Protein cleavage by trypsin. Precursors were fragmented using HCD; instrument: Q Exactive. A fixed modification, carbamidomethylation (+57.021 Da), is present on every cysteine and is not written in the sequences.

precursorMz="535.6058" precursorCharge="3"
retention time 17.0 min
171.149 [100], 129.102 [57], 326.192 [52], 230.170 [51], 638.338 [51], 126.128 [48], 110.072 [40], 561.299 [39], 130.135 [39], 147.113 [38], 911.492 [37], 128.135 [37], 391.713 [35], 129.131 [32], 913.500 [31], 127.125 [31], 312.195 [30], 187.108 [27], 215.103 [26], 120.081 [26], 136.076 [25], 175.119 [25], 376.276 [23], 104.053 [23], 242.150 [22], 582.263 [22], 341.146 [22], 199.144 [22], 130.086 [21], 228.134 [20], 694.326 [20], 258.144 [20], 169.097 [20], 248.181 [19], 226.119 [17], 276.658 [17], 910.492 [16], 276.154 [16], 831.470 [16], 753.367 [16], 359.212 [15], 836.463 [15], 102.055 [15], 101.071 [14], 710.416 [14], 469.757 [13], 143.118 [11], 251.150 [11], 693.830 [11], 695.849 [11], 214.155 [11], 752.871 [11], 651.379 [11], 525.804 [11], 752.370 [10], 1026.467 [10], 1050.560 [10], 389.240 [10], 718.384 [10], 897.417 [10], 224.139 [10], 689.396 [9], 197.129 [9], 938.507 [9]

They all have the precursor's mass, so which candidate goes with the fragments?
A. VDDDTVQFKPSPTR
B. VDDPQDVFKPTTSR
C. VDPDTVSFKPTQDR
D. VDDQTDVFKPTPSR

(B)

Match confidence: very likely, 90%
Annotation: imm Q = 101.071, imm F = 120.081, y1 = 175.119, a2 = 187.108, b2 = 215.103, y5 = 561.299, y11++ = 638.338, y6 = 689.396, y12++ = 695.849, y13++ = 753.367, y7 = 836.463, y9 = 1050.560